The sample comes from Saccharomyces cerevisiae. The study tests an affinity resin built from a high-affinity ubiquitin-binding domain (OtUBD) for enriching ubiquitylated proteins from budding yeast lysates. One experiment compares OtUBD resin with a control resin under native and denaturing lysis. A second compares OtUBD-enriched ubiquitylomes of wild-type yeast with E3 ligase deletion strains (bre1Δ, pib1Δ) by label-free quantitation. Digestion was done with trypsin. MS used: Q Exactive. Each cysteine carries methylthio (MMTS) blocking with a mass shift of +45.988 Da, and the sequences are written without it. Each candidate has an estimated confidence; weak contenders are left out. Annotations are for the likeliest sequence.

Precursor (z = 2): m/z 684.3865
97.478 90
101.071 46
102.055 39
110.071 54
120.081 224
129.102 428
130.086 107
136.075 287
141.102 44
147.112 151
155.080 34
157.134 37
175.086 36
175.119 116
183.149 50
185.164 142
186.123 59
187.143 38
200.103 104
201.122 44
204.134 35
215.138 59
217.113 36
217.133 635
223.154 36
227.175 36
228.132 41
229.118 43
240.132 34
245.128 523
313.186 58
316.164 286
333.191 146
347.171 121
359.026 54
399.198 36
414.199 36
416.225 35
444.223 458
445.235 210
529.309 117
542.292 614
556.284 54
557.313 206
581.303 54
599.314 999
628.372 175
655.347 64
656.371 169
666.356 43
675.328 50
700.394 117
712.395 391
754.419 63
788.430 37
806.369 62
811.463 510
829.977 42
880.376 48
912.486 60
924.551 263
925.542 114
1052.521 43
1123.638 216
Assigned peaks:
y7+	599.314
a2+	217.133
y6+	542.292
b2+	245.128
y9+	811.463
b4+	444.223
y1-H2O+	129.102
y8+	712.395
b3+	316.164
y10+	924.551
immonium F	120.081
y12+	1123.638
y5+	445.235
b5+	557.313
b6+	656.371
y1+	147.112
internal FAQ	347.171
a5+	529.309
y1-NH3+	130.086
internal AQ	200.103
y2-H2O+	186.123
internal AQI	313.186
y7-H2O+	581.303
immonium Q	101.071
y2+	204.134
a4+	416.225
internal GP	155.080
First choice: PFAQIVIGPPGSGK
How sure: 99%
Next best: none in contention
Chemical formula: C64H102N16O17
Calculated mass: 1366.7609 Da
Precursor mass error: -1.8 ppm
Explained intensity: 74%
Cleavages seen: 10 of 13
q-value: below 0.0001